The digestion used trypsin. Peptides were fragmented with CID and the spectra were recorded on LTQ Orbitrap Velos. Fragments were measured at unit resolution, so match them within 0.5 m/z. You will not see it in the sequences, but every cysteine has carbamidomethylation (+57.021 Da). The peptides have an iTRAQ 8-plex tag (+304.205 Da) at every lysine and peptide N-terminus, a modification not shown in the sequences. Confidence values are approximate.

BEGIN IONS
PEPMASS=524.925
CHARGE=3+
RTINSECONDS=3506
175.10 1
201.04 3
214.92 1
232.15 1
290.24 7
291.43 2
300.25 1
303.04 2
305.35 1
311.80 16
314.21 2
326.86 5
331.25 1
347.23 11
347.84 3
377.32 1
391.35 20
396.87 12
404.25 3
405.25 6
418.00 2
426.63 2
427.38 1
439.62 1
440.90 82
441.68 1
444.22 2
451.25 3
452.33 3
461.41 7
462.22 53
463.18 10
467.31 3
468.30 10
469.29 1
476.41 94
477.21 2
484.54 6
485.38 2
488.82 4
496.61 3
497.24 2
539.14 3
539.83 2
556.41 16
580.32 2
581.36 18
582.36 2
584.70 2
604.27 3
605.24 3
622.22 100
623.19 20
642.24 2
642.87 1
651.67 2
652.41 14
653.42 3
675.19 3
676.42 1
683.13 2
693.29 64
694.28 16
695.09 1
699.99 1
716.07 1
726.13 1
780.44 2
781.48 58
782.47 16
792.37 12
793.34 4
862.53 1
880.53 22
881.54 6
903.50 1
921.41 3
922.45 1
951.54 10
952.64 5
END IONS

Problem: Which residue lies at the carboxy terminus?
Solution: R, that is, arginine.

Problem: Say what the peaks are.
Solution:
y(2)	290.24
y(3)	405.25
y(4)	462.22
y(5)	622.22
y(5)^2	311.80
y(6)	693.29
y(6)^2	347.23
y(7)	792.37
y(7)^2	396.87
y(8)	921.41
y(8)^2	461.41
b(1)	468.30
b(2)	581.36
b(3)	652.41
b(4)	781.48
b(4)^2	391.35
b(5)	880.53
b(5)^2	440.90
b(6)	951.54
b(6)^2	476.41
b(7)^2	556.41
y(5)-H2O	604.27
y(5)-NH3	605.24
y(8)-H2O^2	452.33
b(6)-H2O^2	467.31
y(4) isotope	463.18
b(1) isotope	469.29
b(2) isotope	582.36
y(5) isotope	623.19
b(3) isotope	653.42
y(6) isotope	694.28
b(4) isotope	782.47
y(7) isotope	793.34
b(5) isotope	881.54
y(8) isotope	922.45
b(6) isotope	952.64

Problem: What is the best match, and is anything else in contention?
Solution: YLAEVACGDDR
Conf.: 99%

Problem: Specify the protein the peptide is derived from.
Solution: 14-3-3 protein theta (Ywhaq, P68255, Rattus norvegicus), residues 128 to 138.

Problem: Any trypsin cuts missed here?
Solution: None.